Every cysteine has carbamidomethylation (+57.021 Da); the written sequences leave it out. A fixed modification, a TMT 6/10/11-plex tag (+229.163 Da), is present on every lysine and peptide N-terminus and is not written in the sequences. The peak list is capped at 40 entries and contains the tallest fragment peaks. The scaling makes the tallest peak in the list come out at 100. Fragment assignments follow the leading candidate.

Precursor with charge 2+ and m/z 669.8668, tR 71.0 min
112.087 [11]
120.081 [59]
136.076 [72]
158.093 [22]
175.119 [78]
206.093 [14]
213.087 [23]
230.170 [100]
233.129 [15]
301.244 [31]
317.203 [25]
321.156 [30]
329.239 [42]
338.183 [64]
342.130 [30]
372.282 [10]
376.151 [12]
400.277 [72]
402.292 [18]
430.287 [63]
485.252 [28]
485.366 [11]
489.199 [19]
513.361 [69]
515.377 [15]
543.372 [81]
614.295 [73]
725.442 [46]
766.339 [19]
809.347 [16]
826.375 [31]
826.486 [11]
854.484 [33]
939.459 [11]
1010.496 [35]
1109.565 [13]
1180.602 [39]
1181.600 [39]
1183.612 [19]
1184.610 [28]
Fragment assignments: 175.119 is y1+ | 338.183 is y2+ | 485.252 is y3+ | 614.295 is y4+ | 826.375 is y6+ | 939.459 is y7+ | 1010.496 is y8+ | 329.239 is b1+ | 400.277 is b2+ | 513.361 is b3+ | 725.442 is b5+ | 854.484 is b6+ | 158.093 is y1-NH3+ | 321.156 is y2-NH3+ | 809.347 is y6-NH3+ | 301.244 is a1+ | 372.282 is a2+ | 485.366 is a3+ | 826.486 is a6+ | 213.087 is internal PD | 342.130 is internal PDE | 489.199 is internal PDEF | 112.087 is imm(R-NH3) | 120.081 is imm(F) | 136.076 is imm(Y) | 230.170 is intact tag
Putative IDs:
* VALPDEFYR, very high
Modified residues: only the fixed ones; Formula: C60[13C]4H96N13[15N]O17; Calculated monoisotopic mass: 1337.7182 Da; Mass error: +0.6 ppm; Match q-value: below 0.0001

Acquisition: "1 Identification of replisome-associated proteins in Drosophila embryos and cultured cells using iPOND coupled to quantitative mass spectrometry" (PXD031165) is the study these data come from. Biological source: Drosophila melanogaster. The sample: extract: iPOND streptavidin pull-down of EdU-labelled nascent chromatin; multiplexed conditions: EdU pulse and thymidine chase replicates. Digestion of the proteins employed trypsin. The fragments were produced by HCD.